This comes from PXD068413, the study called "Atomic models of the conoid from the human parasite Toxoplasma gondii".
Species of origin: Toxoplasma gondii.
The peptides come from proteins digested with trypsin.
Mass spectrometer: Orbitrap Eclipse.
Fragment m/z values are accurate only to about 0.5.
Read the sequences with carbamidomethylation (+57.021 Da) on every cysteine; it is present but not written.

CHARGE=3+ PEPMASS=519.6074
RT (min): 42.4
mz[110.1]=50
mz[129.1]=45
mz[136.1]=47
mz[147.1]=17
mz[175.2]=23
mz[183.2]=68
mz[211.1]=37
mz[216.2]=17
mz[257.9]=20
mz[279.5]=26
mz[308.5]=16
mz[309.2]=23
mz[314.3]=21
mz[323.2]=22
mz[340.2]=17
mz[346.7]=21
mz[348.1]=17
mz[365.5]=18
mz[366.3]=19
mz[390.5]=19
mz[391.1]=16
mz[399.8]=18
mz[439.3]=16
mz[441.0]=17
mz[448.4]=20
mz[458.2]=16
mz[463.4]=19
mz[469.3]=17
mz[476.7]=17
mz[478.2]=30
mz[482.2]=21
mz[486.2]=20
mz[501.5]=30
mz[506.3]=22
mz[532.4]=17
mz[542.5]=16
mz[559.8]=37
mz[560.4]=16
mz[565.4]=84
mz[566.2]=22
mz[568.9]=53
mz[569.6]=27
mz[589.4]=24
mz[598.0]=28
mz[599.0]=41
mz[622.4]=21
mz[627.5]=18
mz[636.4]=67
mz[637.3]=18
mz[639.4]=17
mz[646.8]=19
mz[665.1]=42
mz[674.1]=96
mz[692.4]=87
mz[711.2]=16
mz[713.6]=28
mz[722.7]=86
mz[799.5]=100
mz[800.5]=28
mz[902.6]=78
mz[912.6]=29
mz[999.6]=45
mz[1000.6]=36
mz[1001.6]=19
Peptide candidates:
- LPPLHSLYASSSER	0.99
Formula: C69H109N19O22
Theoretical neutral mass: 1555.7995 Da
Precursor mass error: +0.6 ppm
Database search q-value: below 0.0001
Protein: Cyclic nucleotide-binding domain-containing protein (TGME49_295850, A0A125YQM1)
Precursor neutral mass: 1555.800 Da
Order not shown by the fragments: S12-E13
Labelled peaks: {"110.1": "Imm-H", "136.1": "Imm-Y", "175.2": "y1", "183.2": "a2", "211.1": "b2", "308.5": "b3", "323.2": "b6^2", "391.1": "y3", "478.2": "y4", "482.2": "y13^3", "565.4": "y5", "566.2": "y5 isotope", "568.9": "y10^2", "627.5": "b12^2 or b6-H2O", "636.4": "y6", "637.3": "y6 isotope", "674.1": "y12^2", "722.7": "y13^2", "799.5": "y7", "800.5": "y7 isotope", "912.6": "y8", "999.6": "y9"}